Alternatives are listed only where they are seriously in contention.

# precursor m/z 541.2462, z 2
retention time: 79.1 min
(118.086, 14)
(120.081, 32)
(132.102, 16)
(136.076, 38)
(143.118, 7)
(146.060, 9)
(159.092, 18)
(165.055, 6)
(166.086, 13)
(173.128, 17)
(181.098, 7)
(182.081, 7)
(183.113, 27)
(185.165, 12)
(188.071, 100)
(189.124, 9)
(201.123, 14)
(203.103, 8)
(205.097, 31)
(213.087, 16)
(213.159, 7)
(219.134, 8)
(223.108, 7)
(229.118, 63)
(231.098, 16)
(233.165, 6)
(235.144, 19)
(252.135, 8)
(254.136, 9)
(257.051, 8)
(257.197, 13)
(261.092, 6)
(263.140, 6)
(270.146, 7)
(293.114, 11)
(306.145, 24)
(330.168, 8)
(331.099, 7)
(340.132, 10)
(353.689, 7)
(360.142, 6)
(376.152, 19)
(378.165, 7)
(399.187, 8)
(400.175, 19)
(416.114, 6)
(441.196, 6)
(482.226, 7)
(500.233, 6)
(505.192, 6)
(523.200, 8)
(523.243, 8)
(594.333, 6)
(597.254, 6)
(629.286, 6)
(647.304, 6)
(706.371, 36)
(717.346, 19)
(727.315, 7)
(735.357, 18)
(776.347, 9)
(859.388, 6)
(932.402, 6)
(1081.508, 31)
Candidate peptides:
#1 VYDPATETW, near certain
PTMs: none | Formula: C50H68N10O17 | Theoretical neutral mass: 1080.4764 Da | Mass error: +1.3 ppm | Backbone bonds with an ion: 5 of 8 | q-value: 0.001 | From protein: Kelch-like protein 7 (KLHL7, Q8IXQ5) | Neutral mass: 1080.478 Da | Order not shown by the fragments: V1-Y2, P4-T6
Annotation:
(118.086, 14) = ?
(120.081, 32) = ?
(132.102, 16) = ?
(136.076, 38) = Imm-Y
(143.118, 7) = ?
(146.060, 9) = ?
(159.092, 18) = Imm-W
(165.055, 6) = ?
(166.086, 13) = ?
(173.128, 17) = ?
(181.098, 7) = ?
(182.081, 7) = ?
(183.113, 27) = ?
(185.165, 12) = ?
(188.071, 100) = ?
(189.124, 9) = ?
(201.123, 14) = ?
(203.103, 8) = ?
(205.097, 31) = y1+
(213.087, 16) = ?
(213.159, 7) = ?
(219.134, 8) = ?
(223.108, 7) = ?
(229.118, 63) = ?
(231.098, 16) = ?
(233.165, 6) = ?
(235.144, 19) = a2+
(252.135, 8) = ?
(254.136, 9) = ?
(257.051, 8) = ?
(257.197, 13) = ?
(261.092, 6) = ?
(263.140, 6) = b2+
(270.146, 7) = ?
(293.114, 11) = ?
(306.145, 24) = y2+
(330.168, 8) = ?
(331.099, 7) = ?
(340.132, 10) = ?
(353.689, 7) = ?
(360.142, 6) = ?
(376.152, 19) = ?
(378.165, 7) = b3+
(399.187, 8) = ?
(400.175, 19) = ?
(416.114, 6) = ?
(441.196, 6) = ?
(482.226, 7) = ?
(500.233, 6) = ?
(505.192, 6) = ?
(523.200, 8) = ?
(523.243, 8) = ?
(594.333, 6) = ?
(597.254, 6) = ?
(629.286, 6) = ?
(647.304, 6) = b6+
(706.371, 36) = ?
(717.346, 19) = ?
(727.315, 7) = ?
(735.357, 18) = ?
(776.347, 9) = b7+
(859.388, 6) = b8-H2O+
(932.402, 6) = ?
(1081.508, 31) = ?

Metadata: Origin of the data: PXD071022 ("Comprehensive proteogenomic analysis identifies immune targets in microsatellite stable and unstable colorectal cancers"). Organism(s): Homo sapiens. The samples were not digested with a protease. Mass spectrometer used: Orbitrap Ascend.